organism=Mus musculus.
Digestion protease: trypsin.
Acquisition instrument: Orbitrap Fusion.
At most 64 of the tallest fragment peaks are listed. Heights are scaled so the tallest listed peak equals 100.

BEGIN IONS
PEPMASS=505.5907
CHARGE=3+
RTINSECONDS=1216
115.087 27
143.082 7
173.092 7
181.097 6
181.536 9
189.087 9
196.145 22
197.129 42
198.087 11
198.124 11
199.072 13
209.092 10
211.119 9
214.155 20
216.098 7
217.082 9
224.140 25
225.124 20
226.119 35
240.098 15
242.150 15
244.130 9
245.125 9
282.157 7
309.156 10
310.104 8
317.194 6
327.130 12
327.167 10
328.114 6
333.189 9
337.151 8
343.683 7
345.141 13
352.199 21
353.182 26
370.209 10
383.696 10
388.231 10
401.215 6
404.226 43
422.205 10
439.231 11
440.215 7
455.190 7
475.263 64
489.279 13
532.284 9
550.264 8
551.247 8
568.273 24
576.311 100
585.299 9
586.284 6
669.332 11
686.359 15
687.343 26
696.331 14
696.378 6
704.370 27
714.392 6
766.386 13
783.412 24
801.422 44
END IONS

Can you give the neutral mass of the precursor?
The calculation (m/z − 1.00728) × 3 returns 1513.750 Da.

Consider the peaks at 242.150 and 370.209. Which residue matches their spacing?
The residue matching the gap of 128.059 is glutamine (Q), residue mass 128.059.

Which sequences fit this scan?
QLQSEQPQTAAARS, 99%

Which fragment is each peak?
internal AA-CO 115.087, internal AA 143.082, internal TA 173.092, internal SE-CO 189.087, internal QS-H2O 198.087, internal QP-CO 198.124, internal SE-H2O 199.072, a2 214.155, internal QS 216.098, internal SE 217.082, b2-H2O 224.140, b2-NH3 225.124, internal QP 226.119, b2 242.150, internal TAA 244.130, y2-NH3 245.125, internal PQT-H2O 309.156, internal QSE-H2O 327.130, internal PQT 327.167, y3 333.189, y7-H2O 2+ 343.683, internal QSE 345.141, b3-H2O 352.199, b3-NH3 353.182, b3 370.209, y8 2+ 401.215, y4 404.226, b4-H2O 439.231, b4-NH3 440.215, y5 475.263, b5-H2O 568.273, y6 576.311, b5 586.284, y7-H2O 686.359, y7-NH3 687.343, b6-H2O 696.331, y7 704.370, y8-H2O 783.412, y8 801.422

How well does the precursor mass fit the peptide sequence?
Error +1.2 ppm vs. calculated m/z 505.5901.

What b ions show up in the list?
b2, b3 and b5.

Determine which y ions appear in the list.
y3, y4, y5, y6, y7 and y8.